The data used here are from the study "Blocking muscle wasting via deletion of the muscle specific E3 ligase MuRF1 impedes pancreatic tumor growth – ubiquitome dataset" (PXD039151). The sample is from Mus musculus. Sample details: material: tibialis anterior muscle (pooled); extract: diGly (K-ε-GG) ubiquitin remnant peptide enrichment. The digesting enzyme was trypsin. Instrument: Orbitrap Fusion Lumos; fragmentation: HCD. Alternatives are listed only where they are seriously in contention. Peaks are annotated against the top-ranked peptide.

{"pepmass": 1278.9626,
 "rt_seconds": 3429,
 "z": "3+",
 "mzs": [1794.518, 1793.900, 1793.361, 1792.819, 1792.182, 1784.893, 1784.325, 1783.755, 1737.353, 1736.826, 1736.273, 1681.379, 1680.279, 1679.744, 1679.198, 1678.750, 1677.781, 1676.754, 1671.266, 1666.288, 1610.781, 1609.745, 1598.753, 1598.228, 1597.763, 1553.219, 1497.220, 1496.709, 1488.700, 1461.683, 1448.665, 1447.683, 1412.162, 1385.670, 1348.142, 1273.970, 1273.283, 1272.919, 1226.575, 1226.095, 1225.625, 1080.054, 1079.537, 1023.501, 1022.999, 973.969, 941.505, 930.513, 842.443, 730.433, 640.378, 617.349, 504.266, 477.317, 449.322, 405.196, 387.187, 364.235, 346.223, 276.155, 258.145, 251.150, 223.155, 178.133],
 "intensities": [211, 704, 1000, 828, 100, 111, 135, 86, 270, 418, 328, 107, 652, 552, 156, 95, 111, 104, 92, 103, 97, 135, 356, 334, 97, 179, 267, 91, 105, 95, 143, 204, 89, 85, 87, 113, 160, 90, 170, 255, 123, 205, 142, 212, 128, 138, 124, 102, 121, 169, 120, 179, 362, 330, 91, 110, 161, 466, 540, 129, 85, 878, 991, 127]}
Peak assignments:
  276.155 y2
  405.196 y3
  504.266 y4
  617.349 y5
  730.433 y6
  930.513 y8
  1461.683 y13
  1676.754 y15
  1226.095 y22(2+)
  1348.142 y24(2+)
  1412.162 y25(2+)
  1447.683 y26(2+)
  1497.220 y27(2+)
  1598.228 y29(2+)
  1679.744 y30(2+)
  251.150 b2
  364.235 b3
  477.317 b4
  640.378 b5
  842.443 b7
  941.505 b8
  973.969 b17(2+)
  1023.501 b18(2+)
  1080.054 b19(2+)
  1488.700 b27(2+)
  1553.219 b28(2+)
  1609.745 b29(2+)
  1666.288 b30(2+)
  258.145 y2-H2O
  387.187 y3-H2O
  1671.266 y30-NH3(2+)
  1784.325 y32-NH3(2+)
  346.223 b3-H2O
  223.155 a2
  449.322 a4
  1273.283 p-NH3(3+)
Candidate sequences:
1) HILIYSDVAQEDGGRYQ(+0.98)VITNGGQC(+57.02)EAELIVEEK (65%)
2) HILIYSDVAQEDGGRYQVITN(+0.98)GGQC(+57.02)EAELIVEEK (15%)
3) HILIYSDVAQ(+0.98)EDGGRYQVITNGGQC(+57.02)EAELIVEEK (10%)
The site of the modification is ambiguous.
Taxon: Mus musculus